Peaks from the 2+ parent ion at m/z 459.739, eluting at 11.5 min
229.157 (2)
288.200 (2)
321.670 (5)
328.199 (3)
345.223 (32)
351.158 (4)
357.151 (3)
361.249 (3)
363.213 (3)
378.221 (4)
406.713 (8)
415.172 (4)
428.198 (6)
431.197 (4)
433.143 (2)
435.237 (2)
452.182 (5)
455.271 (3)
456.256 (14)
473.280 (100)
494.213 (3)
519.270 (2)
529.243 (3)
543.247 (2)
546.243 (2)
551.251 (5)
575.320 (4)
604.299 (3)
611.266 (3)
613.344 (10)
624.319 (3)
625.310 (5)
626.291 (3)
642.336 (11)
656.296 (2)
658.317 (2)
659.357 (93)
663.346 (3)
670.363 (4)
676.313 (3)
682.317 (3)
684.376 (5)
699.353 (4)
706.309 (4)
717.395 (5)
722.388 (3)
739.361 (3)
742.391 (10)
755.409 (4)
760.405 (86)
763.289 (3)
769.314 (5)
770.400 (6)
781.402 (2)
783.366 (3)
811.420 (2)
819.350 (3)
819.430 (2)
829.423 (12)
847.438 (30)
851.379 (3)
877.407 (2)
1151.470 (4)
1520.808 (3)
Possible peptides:
1) ASTWQGIR	very strong, 99%
Elemental formula: C40H63N13O12
Theoretical neutral mass: 917.4719 Da
Intensity explained: 68%
Bond coverage: 6 of 7
Peptide ends: one end was not made by the enzyme
Residues whose order the peaks leave open: I7-R8
Ion assignments:
288.200 y2+
345.223 y3+
473.280 y4+
659.357 y5+
760.405 y6+
847.438 y7+
328.199 y3-NH3+
455.271 y4-H2O+
456.256 y4-NH3+
642.336 y5-NH3+
321.670 y5-NH3++
742.391 y6-H2O+
829.423 y7-H2O+

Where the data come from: Proteins were cut into peptides with trypsin. Instrument for these spectra: timsTOF Pro.